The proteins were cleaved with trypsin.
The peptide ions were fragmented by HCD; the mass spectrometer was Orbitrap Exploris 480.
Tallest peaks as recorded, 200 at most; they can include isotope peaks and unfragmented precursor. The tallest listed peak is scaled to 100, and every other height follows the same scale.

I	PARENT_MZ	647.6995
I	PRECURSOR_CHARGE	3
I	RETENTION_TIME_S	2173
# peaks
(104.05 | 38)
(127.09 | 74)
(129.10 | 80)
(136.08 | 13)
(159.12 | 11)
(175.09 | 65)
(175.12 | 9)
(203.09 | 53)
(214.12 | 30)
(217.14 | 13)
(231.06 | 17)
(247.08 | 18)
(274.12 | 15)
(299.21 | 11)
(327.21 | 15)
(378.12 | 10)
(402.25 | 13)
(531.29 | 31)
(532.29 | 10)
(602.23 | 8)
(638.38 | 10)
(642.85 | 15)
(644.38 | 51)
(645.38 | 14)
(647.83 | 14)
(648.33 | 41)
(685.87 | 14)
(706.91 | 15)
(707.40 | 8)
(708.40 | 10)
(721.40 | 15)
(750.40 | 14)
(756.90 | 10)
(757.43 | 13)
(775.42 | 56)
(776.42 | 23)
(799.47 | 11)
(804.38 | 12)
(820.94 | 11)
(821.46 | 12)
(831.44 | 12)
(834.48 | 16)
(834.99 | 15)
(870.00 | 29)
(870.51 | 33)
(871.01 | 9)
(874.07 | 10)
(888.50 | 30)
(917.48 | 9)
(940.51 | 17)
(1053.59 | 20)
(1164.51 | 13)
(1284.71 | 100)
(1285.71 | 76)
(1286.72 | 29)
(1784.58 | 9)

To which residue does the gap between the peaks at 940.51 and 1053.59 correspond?
gap=113.08; residue=leucine or isoleucine (L/I); residue mass=113.08

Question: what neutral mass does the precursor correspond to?
The neutral mass is 1940.077 Da, from (m/z − 1.00728) × 3.

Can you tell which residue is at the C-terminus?
R (arginine).

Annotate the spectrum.
- y1, 175.12
- y3, 402.25
- y4, 531.29
- y5, 644.38
- y6, 775.42
- y7, 888.50
- y11, 1284.71
- y11²⁺, 642.85
- y12²⁺, 706.91
- y15²⁺, 834.48
- y16²⁺, 870.00
- b2, 203.09
- b3, 274.12
- b10, 940.51
- b11, 1053.59
- a2, 175.09
- int(AAA), 214.12
- int(AAAL), 327.21
- immonium M, 104.05
- y4+i, 532.29
- y5+i, 645.38
- y6+i, 776.42
- y16²⁺+i, 870.51
- y16²⁺+2i, 871.01
- y11+i, 1285.71
- y11+2i, 1286.72

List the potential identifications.
AMAAALKPGEILMLENLR
Est. probability: 99%

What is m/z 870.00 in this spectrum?
The peak at m/z 870.00 is assigned to y16²⁺, which represents the last 16 residues (AAALKPGEILMLENLR), charge 2+.

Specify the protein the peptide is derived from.
Phosphoglycerate kinase (pgk, A0A4P6HL23, Solidesulfovibrio carbinolicus), residues 101 to 118.

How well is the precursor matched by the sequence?
The theoretical value, m/z 647.6935, yields a relative error of +9.2 ppm.